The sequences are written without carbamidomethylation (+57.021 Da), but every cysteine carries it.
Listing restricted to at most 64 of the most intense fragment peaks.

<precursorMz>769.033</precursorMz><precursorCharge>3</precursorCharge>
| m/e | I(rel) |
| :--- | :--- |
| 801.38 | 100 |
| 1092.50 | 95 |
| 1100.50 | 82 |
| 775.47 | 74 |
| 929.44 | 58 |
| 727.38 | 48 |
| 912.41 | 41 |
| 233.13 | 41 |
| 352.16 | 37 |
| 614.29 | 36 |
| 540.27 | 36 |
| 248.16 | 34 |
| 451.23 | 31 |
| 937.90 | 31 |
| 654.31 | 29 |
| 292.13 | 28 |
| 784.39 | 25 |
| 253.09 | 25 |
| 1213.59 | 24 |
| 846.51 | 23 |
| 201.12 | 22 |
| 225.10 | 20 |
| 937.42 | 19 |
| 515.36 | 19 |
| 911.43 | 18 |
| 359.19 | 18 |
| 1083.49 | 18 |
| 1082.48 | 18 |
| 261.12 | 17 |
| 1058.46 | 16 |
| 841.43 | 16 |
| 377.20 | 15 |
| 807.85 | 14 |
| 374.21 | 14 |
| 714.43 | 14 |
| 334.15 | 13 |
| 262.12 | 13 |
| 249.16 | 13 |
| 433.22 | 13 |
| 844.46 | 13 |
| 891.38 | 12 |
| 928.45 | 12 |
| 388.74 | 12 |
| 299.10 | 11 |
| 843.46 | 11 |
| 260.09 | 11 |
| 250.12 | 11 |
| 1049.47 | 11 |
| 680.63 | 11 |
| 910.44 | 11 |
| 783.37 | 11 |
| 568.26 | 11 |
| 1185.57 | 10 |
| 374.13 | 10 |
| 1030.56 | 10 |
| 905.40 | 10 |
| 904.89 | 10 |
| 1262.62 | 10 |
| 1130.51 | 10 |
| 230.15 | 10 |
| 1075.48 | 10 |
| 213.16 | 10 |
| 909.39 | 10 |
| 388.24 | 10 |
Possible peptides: {"N[Deamidated]HVVYLGGSDGIYQFNYETK": 0.98}
Formula: C105H149N25O34; Monoisotopic mass: 2304.0699 Da; Organism: Galleria mellonella; Observed mass: 2304.077 Da; Order not fixed by the main ion series: N1-H2, T19-K20
Peak assignments:
ion	m/z
y2	248.16
y3	377.20
y4	540.27
y5	654.31
y6	801.38
y7	929.44
y8	1092.50
y10	1262.62
b2	253.09
b3	352.16
b4	451.23
b5	614.29
b6	727.38
b8	841.43
b9	928.45
b11	1100.50
b12	1213.59
y2-H2O	230.15
y3-H2O	359.19
y4-NH3²⁺	262.12
y6-H2O	783.37
y7-NH3	912.41
y8-NH3	1075.48
b3-H2O	334.15
b4-H2O	433.22
b9-H2O	910.44
b9-NH3	911.43
a2	225.10
int. GSD	260.09
int. YQ	292.13

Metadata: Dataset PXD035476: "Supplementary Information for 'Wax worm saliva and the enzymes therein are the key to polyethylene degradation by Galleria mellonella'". Species: Galleria mellonella. The sample: material: saliva; time: larva; medium: beeswax. The digest was prepared with trypsin. The instrument used was Q Exactive HF.